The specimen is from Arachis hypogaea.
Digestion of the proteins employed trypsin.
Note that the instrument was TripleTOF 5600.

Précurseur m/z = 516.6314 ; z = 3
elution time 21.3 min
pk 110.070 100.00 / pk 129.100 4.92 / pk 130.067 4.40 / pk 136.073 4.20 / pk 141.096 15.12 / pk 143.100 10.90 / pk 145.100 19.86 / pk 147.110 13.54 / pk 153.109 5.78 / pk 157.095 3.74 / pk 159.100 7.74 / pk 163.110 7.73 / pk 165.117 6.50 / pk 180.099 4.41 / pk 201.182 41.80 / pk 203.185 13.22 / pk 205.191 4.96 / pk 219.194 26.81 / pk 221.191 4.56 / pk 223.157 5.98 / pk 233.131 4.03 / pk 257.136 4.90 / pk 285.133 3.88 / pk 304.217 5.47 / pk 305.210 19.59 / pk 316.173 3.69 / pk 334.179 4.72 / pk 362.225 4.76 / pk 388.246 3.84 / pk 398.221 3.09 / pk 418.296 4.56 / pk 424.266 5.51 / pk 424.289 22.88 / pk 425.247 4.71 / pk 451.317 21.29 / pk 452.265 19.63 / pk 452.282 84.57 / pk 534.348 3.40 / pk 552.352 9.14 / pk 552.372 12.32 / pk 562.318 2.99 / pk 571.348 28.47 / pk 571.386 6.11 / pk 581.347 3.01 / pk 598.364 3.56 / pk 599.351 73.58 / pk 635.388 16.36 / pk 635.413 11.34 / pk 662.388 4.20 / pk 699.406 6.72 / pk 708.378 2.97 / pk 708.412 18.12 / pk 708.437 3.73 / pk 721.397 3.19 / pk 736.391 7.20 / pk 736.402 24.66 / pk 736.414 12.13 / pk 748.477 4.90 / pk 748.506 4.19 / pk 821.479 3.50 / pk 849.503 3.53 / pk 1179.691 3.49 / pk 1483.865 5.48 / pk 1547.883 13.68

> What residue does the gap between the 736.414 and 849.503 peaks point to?
A residue mass of 113.084, that of leucine or isoleucine (L/I), matches the observed gap of 113.089.

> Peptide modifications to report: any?
Yes, the following: an iTRAQ 8-plex tag on the N-terminus, oxidation on M5 and an iTRAQ 8-plex tag on K7.

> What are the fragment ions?
451.317 [y1 +K[+304.2054]] | 552.372 [y2 +T] | 699.406 [y3 +M[+15.9949]] | 452.282 [b1 +[+304.2054]-F] | 599.351 [b2 +F] | 736.414 [b3 +H] | 849.503 [b4 +L] | 425.247 [b4^2+] | 534.348 [y2-H2O] | 581.347 [b2-H2O] | 424.289 [a1] | 571.348 [a2] | 708.412 [a3] | 398.221 [int. FHL] | 110.070 [immonium H]

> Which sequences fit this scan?
[+304.2054]-FFHLM[+15.9949]TK[+304.2054], secure, 99%